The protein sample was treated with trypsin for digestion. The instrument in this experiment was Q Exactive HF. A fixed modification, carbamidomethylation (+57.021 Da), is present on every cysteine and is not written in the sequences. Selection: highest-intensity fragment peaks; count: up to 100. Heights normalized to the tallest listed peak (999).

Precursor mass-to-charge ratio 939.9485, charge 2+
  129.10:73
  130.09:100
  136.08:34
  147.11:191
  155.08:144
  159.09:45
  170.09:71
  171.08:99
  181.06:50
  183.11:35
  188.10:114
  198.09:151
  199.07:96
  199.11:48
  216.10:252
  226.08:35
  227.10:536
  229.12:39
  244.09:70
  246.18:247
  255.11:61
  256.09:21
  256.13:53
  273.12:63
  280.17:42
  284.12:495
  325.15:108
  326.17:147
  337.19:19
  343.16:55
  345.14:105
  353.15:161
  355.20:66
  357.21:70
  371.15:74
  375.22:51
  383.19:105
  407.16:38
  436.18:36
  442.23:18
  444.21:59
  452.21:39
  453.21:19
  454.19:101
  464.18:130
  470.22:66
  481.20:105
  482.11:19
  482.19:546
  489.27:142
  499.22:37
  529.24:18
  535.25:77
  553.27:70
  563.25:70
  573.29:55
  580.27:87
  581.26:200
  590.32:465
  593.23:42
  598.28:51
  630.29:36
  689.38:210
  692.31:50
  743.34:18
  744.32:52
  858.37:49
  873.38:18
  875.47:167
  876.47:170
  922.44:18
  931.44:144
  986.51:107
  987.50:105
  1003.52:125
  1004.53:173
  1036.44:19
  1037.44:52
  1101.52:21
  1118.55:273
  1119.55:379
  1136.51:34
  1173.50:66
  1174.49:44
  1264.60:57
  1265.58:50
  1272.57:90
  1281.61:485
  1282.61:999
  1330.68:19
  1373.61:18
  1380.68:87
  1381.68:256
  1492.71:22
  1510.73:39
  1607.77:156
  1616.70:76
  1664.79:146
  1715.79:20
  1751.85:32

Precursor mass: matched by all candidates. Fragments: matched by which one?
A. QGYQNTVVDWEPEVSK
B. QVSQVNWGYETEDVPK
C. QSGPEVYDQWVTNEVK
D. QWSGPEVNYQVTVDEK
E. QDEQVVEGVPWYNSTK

C, that is, QSGPEVYDQWVTNEVK. The number of matched b and y ions is 2 for A, 1 for B, 15 for C, 1 for D and 2 for E.

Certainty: 99%
Identified fragments: y1-H2O at 129.10, y1-NH3 at 130.09, Y immonium at 136.08, y1 at 147.11, internal GP at 155.08, W immonium at 159.09, a2 at 188.10, b2-H2O at 198.09, b2-NH3 at 199.07, internal PE-CO at 199.11, b2 at 216.10, internal PE at 227.10, internal EV at 229.12, internal DQ at 244.09, y2 at 246.18, b3-H2O at 255.11, b3-NH3 at 256.09, b3 at 273.12, internal GPE at 284.12, internal NEV-H2O at 325.15, internal PEV at 326.17, internal NEV at 343.16, internal TNE at 345.14, b4-NH3 at 353.15, y3-H2O at 357.21, internal SGPE at 371.15, y3 at 375.22, internal GPEV at 383.19, internal YDQ at 407.16, internal VTNE at 444.21, b5-H2O at 481.20, b5-NH3 at 482.19, y4 at 489.27, b5 at 499.22, internal DQWV at 529.24, y5-NH3 at 573.29, b6-H2O at 580.27, b6-NH3 at 581.26, y5 at 590.32, internal YDQW at 593.23, b6 at 598.28, y6 at 689.38, b7-H2O at 743.34, b7-NH3 at 744.32, y7 at 875.47, y7 M+1 at 876.47, y8 at 1003.52, y9-NH3 at 1101.52, y9 at 1118.55, y9 M+1 at 1119.55, y10-NH3 at 1264.60, y10 at 1281.61, b12-NH3 at 1373.61, y11 at 1380.68, y12-NH3 at 1492.71